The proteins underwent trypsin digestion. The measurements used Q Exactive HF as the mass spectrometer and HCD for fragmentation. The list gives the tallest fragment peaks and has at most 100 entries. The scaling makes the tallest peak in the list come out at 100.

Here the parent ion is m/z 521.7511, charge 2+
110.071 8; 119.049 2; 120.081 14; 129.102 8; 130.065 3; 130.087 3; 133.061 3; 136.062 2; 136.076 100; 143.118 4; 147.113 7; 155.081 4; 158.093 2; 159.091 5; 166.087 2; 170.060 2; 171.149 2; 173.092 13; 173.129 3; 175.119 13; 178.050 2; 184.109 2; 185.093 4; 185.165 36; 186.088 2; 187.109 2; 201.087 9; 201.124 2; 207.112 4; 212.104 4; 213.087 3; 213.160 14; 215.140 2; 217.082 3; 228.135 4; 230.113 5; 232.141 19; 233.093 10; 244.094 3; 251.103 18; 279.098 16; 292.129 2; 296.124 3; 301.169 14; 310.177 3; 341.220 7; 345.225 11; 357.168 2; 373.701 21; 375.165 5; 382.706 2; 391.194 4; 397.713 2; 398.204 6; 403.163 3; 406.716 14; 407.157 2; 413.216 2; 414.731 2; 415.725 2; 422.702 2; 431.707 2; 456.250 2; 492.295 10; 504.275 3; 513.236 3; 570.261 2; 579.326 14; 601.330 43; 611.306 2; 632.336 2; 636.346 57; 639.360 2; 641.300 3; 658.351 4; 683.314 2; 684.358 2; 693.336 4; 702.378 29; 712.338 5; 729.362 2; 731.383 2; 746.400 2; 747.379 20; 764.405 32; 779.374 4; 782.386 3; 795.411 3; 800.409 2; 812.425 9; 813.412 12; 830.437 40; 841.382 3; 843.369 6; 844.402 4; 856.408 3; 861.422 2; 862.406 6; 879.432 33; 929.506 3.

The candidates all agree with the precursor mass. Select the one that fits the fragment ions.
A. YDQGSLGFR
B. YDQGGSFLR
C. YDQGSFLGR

Candidate C. How many b and y ions does each candidate match? 9 for A, 8 for B and 11 for C.

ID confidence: near certain
Fragment assignments:
175.119	y1
232.141	y2
345.225	y3
492.295	y4
579.326	y5
636.346	y6
764.405	y7
382.706	y7^2
879.432	y8
279.098	b2
407.157	b3
158.093	y1-NH3
746.400	y7-H2O
747.379	y7-NH3
373.701	y7-H2O^2
861.422	y8-H2O
862.406	y8-NH3
431.707	y8-NH3^2
251.103	a2
513.236	prec-NH3^2
186.088	int(QG)
244.094	int(DQ)
292.129	int(GSF)
120.081	Imm-F
136.076	Imm-Y
Probable co-eluting peptide: LVQTPLTDR (2+, m/z 521.80): b2 213.160, b3 341.220, y3 391.194, y4 504.275, y5 601.330, y6 702.378, y7 830.437, y8 929.506